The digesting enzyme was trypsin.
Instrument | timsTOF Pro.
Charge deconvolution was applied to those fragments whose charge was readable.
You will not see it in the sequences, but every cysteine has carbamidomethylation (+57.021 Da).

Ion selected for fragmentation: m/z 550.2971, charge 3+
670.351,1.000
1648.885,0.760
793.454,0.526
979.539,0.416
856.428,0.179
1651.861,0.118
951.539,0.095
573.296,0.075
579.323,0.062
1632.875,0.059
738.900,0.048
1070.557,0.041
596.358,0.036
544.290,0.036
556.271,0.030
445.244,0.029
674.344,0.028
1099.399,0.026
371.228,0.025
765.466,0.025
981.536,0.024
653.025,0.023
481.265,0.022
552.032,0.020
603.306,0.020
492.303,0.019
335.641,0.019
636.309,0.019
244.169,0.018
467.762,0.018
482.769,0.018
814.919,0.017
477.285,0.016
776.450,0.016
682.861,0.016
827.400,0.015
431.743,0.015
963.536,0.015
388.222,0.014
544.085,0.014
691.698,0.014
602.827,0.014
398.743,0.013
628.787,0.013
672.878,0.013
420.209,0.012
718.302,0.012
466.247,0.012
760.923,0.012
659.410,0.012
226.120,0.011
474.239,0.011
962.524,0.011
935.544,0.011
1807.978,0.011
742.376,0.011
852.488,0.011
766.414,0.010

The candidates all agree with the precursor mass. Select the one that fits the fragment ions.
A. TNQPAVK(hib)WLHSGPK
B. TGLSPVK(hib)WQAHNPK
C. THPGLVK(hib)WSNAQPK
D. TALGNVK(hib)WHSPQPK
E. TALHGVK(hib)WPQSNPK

Answer: E
How many b and y ions does each candidate match? 2 for A, 1 for B, 1 for C, 2 for D and 11 for E.

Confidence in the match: 0.90
Assigned peaks:
670.351,y6
1648.885,parent
793.454,b7
979.539,b8
856.428,y7
951.539,a8
573.296,y5
579.323,b6
738.900,y12(2+)
1070.557,y8
544.290,parent-H2O(3+)
556.271,y5-NH3
445.244,y4
371.228,int(GVK(hib))
481.265,b8-H2O(2+)
244.169,y2
388.222,b7-H2O(2+)
602.827,b10(2+)
420.209,y7-NH3(2+)
226.120,int(PQ)